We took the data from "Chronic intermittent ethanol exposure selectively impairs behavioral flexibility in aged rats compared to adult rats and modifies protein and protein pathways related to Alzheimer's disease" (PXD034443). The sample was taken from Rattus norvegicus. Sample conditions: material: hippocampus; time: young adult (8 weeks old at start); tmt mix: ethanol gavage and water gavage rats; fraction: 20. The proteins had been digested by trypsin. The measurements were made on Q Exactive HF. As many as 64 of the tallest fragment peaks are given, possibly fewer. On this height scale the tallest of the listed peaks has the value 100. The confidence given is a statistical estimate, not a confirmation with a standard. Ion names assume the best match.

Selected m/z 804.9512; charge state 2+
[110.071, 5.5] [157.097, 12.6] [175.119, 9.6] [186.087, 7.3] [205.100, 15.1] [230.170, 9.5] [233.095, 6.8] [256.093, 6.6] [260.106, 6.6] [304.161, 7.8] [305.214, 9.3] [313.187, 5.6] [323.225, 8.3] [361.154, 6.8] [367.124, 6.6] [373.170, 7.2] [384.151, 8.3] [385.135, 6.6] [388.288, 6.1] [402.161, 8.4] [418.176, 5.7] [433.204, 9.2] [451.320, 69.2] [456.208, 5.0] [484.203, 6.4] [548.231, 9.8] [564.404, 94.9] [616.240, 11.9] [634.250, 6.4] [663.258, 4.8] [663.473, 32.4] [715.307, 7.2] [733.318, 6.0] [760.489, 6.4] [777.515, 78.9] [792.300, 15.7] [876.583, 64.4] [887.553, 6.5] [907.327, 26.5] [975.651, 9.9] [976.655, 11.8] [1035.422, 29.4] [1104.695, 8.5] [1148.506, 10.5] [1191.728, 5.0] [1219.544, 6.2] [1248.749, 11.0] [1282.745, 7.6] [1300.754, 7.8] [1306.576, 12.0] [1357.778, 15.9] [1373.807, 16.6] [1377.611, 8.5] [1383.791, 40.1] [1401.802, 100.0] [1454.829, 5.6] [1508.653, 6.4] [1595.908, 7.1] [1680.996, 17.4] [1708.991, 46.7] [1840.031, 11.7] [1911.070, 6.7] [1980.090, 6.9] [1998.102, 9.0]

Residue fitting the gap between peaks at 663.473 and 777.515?
The gap comes to 114.042. The residue that fits is asparagine (N), residue mass 114.043.

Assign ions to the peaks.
[(451.320, "y1"), (564.404, "y2"), (663.473, "y3"), (777.515, "y4"), (876.583, "y5"), (975.651, "y6"), (1104.695, "y7"), (1191.728, "y8"), (1248.749, "y9"), (233.095, "b2"), (361.154, "b3"), (418.176, "b4"), (634.250, "b6"), (733.318, "b7"), (760.489, "y4-NH3"), (616.240, "b6-H2O"), (715.307, "b7-H2O"), (205.100, "a2"), (186.087, "int. QG"), (260.106, "int. MQ"), (313.187, "int. VVN"), (373.170, "int. GSEV"), (402.161, "int. QGSE"), (305.214, "whole tag"), (976.655, "y6 13C")]

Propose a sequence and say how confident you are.
TMQGSEVVNVLK[TMTpro] (almost certain, 99%)

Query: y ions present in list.
y1, y2, y3, y4, y5, y6, y7, y8 and y9.